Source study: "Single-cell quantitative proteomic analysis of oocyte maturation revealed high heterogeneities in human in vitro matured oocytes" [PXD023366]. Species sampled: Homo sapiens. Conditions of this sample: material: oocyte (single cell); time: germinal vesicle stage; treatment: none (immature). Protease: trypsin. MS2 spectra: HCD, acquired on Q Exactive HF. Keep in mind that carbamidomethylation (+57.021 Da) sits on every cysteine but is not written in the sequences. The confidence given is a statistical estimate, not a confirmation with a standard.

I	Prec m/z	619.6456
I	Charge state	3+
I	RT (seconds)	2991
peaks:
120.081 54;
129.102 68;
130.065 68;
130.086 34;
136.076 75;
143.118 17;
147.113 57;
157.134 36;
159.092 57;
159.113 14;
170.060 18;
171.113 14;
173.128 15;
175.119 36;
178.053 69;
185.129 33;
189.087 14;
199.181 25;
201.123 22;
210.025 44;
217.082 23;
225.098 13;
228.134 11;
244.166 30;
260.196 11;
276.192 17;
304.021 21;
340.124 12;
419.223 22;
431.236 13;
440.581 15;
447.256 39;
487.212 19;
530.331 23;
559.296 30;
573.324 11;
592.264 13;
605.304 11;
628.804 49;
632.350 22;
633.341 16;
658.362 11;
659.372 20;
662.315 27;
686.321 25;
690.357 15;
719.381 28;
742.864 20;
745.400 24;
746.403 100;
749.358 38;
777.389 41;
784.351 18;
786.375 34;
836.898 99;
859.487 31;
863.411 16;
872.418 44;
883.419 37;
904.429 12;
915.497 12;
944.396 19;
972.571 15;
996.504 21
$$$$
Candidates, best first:
1. IATSLDGFDVASVQQQR with a sodium ion in place of a proton (+21.982 Da); the site is not settled	good, 90%
Interpreted peaks: 120.08: F immonium, 157.13: a2, 175.12: y1, 185.13: b2, 431.24: y3, 559.30: y4, 628.80: y11 2+, 658.36: y5, 686.32: y12 2+, 742.86: y13 2+, 745.40: y6, 786.38: y14 2+, 836.90: y15 2+, 863.41: y16-H2O 2+, 872.42: y16 2+, 915.50: y8